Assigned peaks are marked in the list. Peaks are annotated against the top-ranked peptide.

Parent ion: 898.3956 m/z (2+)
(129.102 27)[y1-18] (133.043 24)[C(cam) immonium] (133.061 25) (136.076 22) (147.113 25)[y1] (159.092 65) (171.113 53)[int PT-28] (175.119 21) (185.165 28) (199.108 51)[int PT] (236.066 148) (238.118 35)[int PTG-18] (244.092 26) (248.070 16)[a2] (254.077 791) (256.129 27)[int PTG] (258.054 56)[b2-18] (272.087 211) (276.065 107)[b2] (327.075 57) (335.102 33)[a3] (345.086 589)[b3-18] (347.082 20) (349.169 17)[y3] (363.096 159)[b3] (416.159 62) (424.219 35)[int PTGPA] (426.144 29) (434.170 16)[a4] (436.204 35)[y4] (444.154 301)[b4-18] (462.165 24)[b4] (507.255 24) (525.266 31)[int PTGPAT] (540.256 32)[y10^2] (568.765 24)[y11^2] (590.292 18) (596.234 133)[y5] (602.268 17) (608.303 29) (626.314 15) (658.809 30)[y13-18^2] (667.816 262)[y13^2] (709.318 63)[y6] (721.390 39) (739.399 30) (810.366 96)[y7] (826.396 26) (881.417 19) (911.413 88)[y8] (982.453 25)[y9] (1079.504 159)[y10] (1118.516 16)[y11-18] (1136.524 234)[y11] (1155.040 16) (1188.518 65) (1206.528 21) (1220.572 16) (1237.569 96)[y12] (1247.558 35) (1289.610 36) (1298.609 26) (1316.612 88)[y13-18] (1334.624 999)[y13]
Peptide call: (fo)-SC(cam)SVPTGPATTIC(cam)SSDK (confidence 65%) / S(fo)C(cam)SVPTGPATTIC(cam)SSDK (confidence 25%)
Protein's organism: Homo sapiens | Precursor neutral mass: 1794.777 Da

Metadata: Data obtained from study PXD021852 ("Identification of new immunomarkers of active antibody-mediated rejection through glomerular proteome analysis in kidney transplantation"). The sample derives from Homo sapiens. Recorded for this sample: material: laser-microdissected glomeruli from FFPE kidney allograft biopsy. The digesting enzyme was trypsin. These spectra were measured on Orbitrap Fusion Lumos.